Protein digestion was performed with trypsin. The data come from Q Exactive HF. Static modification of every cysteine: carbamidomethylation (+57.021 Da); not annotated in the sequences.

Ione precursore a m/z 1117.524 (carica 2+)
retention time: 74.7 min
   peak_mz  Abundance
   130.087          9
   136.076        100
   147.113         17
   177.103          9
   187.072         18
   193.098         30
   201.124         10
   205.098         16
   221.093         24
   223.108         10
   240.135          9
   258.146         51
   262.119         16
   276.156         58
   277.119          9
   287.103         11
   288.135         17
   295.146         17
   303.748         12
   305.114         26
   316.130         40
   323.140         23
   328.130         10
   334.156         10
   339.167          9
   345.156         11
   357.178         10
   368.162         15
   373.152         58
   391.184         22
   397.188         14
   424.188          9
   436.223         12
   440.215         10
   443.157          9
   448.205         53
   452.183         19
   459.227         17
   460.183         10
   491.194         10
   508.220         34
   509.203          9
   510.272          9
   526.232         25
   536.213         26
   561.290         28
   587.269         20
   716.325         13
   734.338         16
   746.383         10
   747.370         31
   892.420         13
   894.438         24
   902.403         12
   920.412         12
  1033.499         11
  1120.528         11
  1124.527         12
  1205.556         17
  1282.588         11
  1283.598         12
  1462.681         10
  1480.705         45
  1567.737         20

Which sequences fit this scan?
- EGFGYLSPTGTTEFWLGN[+0.9840]EK	99%

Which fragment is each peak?
  130.087 y1-NH3
  136.076 immonium Y
  147.113 y1
  177.103 GF-CO internal
  187.072 b2
  193.098 GY-CO internal
  201.124 LS internal
  205.098 GF internal
  221.093 GY internal
  258.146 y2-H2O
  262.119 GFG internal
  276.156 y2
  277.119 EF internal
  316.130 b3-H2O
  334.156 FW internal
  357.178 PTGT internal
  368.162 FGY internal
  373.152 b4-H2O
  391.184 y3
  448.205 y4
  536.213 b5-H2O
  561.290 y5
  587.269 PTGTTE internal
  747.370 y6
  894.438 y7
  1124.527 y9
  1282.588 y11
  1283.598 y11 isotope
  1462.681 y13-H2O
  1480.705 y13
  1567.737 y14

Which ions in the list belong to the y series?
y1, y2, y3, y4, y5, y6, y7, y9, y11, y13 and y14.